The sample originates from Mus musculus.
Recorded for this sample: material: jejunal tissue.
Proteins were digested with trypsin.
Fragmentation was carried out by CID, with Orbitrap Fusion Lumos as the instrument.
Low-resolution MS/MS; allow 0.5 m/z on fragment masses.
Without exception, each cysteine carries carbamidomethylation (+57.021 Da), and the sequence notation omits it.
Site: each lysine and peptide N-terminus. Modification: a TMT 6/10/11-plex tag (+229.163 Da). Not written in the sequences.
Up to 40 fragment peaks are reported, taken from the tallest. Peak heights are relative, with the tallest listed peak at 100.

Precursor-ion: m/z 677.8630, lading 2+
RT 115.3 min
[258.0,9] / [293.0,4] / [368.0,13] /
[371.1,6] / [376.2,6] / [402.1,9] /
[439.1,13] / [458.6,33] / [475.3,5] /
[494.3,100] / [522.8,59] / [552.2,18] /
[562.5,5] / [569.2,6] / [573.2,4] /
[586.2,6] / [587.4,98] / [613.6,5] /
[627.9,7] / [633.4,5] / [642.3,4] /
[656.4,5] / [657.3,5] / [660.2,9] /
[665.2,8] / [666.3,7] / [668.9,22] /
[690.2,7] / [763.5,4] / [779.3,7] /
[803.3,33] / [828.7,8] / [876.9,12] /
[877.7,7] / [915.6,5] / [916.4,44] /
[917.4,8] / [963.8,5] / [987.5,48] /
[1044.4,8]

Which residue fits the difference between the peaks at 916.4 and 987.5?
Gap of 71.1 observed, consistent with residue mass 71.0 for alanine (A).

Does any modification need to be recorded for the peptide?
No, none to report.

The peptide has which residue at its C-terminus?
Tyrosine, symbol Y.

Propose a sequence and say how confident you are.
GFQQILAGEY
Est. probability: 99%

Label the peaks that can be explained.
ion	m/z
y2-H2O	293.0
y3	368.0
y4	439.1
y5	552.2
y6	665.2
precursor-H2O^2	668.9
b4	690.2
b5	803.3
b6	916.4
b6 M+1	917.4
b7	987.5
b8	1044.4

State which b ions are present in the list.
b4, b5, b6, b7 and b8.

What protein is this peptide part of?
ATP synthase F(1) complex catalytic subunit beta, mitochondrial (Atp5f1b, P56480), residues 490 to 499.

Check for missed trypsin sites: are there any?
There are none.

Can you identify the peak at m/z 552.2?
Ion y5 is the peak at m/z 552.2: the last 5 residues (LAGEY), charge 1+.